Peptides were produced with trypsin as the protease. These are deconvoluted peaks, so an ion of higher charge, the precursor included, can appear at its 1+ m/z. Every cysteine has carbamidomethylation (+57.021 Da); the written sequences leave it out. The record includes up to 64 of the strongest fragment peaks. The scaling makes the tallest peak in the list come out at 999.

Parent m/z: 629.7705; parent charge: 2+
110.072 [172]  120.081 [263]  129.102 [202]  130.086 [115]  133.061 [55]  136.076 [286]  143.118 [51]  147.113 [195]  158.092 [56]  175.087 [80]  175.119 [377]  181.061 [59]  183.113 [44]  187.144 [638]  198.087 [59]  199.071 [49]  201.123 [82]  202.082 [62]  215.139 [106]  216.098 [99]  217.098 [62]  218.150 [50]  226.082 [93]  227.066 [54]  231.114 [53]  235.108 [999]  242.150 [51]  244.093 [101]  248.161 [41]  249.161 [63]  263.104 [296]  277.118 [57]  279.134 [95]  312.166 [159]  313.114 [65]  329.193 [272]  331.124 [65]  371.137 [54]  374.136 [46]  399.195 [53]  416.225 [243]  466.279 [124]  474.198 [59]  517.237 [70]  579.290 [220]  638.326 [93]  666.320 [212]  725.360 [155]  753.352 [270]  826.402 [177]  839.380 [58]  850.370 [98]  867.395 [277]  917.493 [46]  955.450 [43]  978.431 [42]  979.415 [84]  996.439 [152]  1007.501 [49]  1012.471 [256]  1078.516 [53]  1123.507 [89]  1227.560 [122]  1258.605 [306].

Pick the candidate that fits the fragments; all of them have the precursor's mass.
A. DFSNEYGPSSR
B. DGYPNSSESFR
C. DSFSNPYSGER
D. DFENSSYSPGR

D
In terms of matched b and y ions, the counts are 4 for A, 1 for B, 1 for C and 9 for D.

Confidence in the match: almost certain, 99%
Peak annotations:
175.119  y1
329.193  y3
416.225  y4
579.290  y5
666.320  y6
753.352  y7
867.395  y8
996.439  y9
263.104  b2
158.092  y1-NH3
312.166  y3-NH3
399.195  y4-NH3
850.370  y8-NH3
978.431  y9-H2O
979.415  y9-NH3
374.136  b3-H2O
235.108  a2
202.082  int(NS)
216.098  int(EN-CO)
226.082  int(EN-H2O)
244.093  int(EN)
277.118  int(FE)
313.114  int(ENS-H2O)
331.124  int(ENS)
120.081  imm(F)
136.076  imm(Y)